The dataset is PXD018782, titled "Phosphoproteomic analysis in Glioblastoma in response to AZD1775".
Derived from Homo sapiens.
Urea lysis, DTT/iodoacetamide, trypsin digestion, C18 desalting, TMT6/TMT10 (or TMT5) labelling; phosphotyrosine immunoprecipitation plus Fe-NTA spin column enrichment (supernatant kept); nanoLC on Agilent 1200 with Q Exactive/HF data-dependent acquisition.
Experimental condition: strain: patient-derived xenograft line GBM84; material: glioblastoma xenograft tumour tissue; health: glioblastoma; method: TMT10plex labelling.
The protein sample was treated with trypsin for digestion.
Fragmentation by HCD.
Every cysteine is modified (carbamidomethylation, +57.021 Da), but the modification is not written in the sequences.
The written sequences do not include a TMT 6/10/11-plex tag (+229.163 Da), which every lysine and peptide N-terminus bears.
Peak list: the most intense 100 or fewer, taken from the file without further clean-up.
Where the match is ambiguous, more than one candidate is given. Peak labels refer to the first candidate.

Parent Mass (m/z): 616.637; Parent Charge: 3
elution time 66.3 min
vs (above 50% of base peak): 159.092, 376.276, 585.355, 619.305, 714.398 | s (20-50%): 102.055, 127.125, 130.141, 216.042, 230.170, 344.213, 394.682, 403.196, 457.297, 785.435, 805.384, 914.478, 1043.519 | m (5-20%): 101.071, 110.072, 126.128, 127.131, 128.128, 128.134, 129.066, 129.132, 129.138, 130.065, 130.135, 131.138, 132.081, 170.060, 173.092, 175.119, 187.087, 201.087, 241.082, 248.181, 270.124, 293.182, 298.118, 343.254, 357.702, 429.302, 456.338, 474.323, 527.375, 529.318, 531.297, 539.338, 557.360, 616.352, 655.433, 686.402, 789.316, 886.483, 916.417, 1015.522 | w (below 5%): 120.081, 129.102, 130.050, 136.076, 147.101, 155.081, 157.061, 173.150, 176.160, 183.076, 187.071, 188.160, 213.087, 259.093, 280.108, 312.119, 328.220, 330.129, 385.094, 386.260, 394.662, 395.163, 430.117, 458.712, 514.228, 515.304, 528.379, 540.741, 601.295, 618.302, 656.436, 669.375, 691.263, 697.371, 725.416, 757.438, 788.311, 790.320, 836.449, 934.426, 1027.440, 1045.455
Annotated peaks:
- y2, 619.305
- b4, 714.398
- Imm-W, 159.092
- y1, 376.276
- b3, 585.355
- y3-NH3++, 394.682
- b6, 914.478
- b5, 785.435
- y3, 805.384
- Imm-E, 102.055
- tag ion, 230.170
- b2, 457.297
- b1, 344.213
- y3++, 403.196
- reporter, 127.125
- Imm-Y(ph), 216.042
- b7, 1043.519
- reporter, 130.141
- reporter, 131.138
- y4-H2O, 916.417
- reporter, 128.128
- reporter, 126.128
- a4, 686.402
- reporter, 128.134
- reporter, 127.131
- reporter, 130.135
- EE-H2O internal, 241.082
- EA internal, 201.087
- reporter, 129.132
- reporter, 129.138
- a2, 429.302
- a6, 886.483
- a3, 557.360
- a7, 1015.522
- EA-CO internal, 173.092
- Imm-Q, 101.071
- y5-H2O, 1045.455
- EE internal, 259.093
- y4-H2O++, 458.712
- b4-NH3, 697.371
- a5, 757.438
- EAE-H2O internal, 312.119
- EA-H2O internal, 183.076
- WY(+79.97) internal, 430.117
- EAE internal, 330.129
- y4, 934.426
- Imm-Y, 136.076
- y2-H2O, 601.295
Putative IDs: {"NLQEAEEWY(+79.97)K": "99%"}
Mods: phosphorylation on Y9
Chemical formula: C75[13C]8H125N16[15N]2O27P
Calculated mass: 1846.8908 Da
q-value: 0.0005
Measured neutral mass: 1846.889 Da
Order not shown by the fragments: none